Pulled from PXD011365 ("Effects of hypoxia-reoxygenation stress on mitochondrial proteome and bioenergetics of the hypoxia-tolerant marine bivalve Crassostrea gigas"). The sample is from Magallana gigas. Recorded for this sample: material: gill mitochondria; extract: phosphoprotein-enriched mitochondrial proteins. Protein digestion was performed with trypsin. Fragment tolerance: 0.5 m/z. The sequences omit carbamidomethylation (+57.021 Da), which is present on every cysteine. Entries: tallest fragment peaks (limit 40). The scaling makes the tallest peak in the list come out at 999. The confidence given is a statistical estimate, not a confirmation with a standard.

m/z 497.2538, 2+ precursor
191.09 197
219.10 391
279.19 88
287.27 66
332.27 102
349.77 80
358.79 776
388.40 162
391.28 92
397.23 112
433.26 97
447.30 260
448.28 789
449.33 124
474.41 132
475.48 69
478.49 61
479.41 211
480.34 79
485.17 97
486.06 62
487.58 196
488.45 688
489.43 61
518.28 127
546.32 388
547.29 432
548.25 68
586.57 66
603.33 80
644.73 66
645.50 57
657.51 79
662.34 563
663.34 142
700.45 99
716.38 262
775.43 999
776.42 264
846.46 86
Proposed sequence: FALDVGSER
Probability correct: 99%
Other contenders: none
PTMs: none; Theoretical neutral mass: 992.4927 Da; Precursor mass error: +0.3 ppm; Explained intensity: 69%; Bond coverage: 6 of 8; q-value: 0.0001; Order taken from the database: S7-R9
Matched peaks:
* 775.43 = y7
* 448.28 = y4
* 488.45 = parent-H2O++
* 662.34 = y6
* 547.29 = y5
* 219.10 = b2
* 546.32 = b5
* 776.42 = y7 13C
* 447.30 = b4
* 191.09 = a2
* 388.40 = y7++
* 663.34 = y6 13C
* 518.28 = a5
* 449.33 = y4 13C
* 332.27 = b3
* 391.28 = y3
* 846.46 = y8
* 603.33 = b6
* 548.25 = y5 13C
* 287.27 = y2-NH3